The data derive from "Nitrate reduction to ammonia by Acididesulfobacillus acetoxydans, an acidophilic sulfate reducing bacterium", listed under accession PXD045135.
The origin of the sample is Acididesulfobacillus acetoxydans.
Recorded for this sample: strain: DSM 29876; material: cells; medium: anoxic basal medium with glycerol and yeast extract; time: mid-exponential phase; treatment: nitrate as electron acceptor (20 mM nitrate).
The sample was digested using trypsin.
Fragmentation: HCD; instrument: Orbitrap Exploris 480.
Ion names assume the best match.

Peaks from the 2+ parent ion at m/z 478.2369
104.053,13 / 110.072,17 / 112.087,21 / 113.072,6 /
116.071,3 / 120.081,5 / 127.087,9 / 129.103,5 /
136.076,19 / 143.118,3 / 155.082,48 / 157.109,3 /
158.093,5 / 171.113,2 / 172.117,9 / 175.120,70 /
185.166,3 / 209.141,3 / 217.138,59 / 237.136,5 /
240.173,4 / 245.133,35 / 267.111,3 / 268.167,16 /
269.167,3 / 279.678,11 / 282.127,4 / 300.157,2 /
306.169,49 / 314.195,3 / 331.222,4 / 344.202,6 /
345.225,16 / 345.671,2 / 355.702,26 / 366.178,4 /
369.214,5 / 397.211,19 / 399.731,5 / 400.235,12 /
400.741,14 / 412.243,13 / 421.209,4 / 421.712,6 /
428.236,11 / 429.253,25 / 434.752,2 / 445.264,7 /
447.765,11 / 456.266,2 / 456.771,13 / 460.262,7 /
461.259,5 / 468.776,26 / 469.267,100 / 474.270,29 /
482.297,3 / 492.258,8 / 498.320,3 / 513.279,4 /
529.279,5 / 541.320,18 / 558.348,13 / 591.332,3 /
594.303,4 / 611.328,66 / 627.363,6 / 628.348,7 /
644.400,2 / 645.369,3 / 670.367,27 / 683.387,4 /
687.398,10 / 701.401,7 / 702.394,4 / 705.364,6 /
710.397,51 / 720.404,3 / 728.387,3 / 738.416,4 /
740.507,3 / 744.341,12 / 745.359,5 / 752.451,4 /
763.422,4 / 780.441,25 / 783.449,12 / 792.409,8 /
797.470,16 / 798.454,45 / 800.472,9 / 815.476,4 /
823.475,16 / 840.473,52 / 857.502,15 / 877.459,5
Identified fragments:
y1 +R 175.120
y4 +YGP 492.258
y5 +V 591.332
y6 +N 705.364
y7 +S 792.409
y1-H2O 157.109
y1-NH3 158.093
imm R-NH3 112.087
imm Y 136.076
Peptide call: YSNVYGPR - 90%
Modified residues: none | Intensity explained: 11% | Backbone bonds with an ion: 5 of 7 | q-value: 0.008 | From protein: NAD dependent epimerase/dehydratase family (DEACI_2861, A0A8S0W423) | Measured neutral mass: 954.459 Da | Order not fixed by the main ion series: Y5-P7
Probable co-eluting peptide: MLVHEGLR [z=2] - b2 245.133, b3 344.202, y3 345.225, y4 474.270, y5 611.328, y6 710.397